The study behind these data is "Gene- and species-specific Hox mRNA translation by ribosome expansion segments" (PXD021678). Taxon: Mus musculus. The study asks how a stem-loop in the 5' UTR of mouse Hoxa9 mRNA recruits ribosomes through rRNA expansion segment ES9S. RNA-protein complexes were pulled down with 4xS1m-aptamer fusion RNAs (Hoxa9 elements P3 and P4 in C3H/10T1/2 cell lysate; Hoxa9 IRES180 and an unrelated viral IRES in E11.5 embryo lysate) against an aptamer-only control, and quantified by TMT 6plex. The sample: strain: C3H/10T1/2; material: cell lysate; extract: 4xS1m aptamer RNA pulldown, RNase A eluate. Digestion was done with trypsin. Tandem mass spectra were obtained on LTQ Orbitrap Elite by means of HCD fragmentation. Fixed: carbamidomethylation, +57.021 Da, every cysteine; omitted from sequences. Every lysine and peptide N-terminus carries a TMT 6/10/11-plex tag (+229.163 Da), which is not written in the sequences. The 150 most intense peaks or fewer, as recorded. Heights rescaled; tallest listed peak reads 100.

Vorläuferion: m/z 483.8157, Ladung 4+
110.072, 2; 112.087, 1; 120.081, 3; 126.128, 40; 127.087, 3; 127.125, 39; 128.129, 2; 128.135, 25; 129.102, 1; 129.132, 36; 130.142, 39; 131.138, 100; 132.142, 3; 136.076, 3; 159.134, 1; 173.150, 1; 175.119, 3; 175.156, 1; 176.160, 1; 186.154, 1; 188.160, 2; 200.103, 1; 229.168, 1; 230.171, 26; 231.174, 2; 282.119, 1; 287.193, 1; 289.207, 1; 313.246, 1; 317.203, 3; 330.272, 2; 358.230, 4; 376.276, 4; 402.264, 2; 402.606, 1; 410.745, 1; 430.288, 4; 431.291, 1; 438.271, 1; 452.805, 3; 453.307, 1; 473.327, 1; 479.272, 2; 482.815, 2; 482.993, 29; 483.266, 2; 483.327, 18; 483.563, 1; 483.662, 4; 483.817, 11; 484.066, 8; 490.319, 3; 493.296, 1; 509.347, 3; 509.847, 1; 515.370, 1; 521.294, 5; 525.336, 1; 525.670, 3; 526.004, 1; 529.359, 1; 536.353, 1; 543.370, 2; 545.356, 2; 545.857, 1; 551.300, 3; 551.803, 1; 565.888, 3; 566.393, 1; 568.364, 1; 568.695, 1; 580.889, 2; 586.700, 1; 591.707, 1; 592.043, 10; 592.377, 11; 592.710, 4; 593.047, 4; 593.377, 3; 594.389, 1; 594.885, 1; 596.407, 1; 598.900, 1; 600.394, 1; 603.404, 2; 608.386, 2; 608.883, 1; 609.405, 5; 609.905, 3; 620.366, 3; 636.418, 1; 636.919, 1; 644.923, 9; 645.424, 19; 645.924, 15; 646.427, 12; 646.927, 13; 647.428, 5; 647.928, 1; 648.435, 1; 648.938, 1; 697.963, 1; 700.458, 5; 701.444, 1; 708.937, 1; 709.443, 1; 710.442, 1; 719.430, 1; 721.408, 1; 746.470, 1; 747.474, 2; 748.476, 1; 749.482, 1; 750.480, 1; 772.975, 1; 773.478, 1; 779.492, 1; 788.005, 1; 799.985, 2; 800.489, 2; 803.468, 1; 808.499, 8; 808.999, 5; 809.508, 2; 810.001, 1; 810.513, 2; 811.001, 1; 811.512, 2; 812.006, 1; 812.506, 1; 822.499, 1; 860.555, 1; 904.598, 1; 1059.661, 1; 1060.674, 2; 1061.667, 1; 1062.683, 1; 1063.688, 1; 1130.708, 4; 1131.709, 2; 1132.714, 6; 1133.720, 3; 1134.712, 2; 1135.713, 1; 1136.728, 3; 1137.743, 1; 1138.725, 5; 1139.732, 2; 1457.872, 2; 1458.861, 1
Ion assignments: 112.087 = Imm-R-NH3; 126.128 = tag reporter; 127.125 = tag reporter; 128.129 = tag reporter; 128.135 = tag reporter; 129.132 = tag reporter; 130.142 = tag reporter; 131.138 = tag reporter; 132.142 = tag reporter M+1; 136.076 = Imm-Y; 230.171 = tag ion; 231.174 = tag ion M+1; 358.230 = b1; 376.276 = y1; 438.271 = b5²⁺; 483.817 = precursor⁴⁺; 484.066 = precursor⁴⁺ M+1; 490.319 = y2; 493.296 = a2; 521.294 = b2; 529.359 = y5²⁺; 598.900 = y6-NH3²⁺; 603.404 = y3; 608.386 = b6-NH3²⁺; 608.883 = b6-NH3²⁺ M+1; 620.366 = b3; 697.963 = y8-NH3²⁺; 700.458 = y4; 719.430 = b4; 779.492 = y9-NH3²⁺; 788.005 = y9²⁺
Rank 1: QYVVRKPLNK, 0.99
PTMs: only the fixed ones | Monoisotopic mass: 1931.2289 Da | Mass error: +2.5 ppm | Share of listed intensity explained: 53% | Cleavages seen: 9 of 9 | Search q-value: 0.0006 | From protein: Small ribosomal subunit protein eS6 (Rps6, P62754) | Residues: 155-164 | Order not fixed by the main ion series: none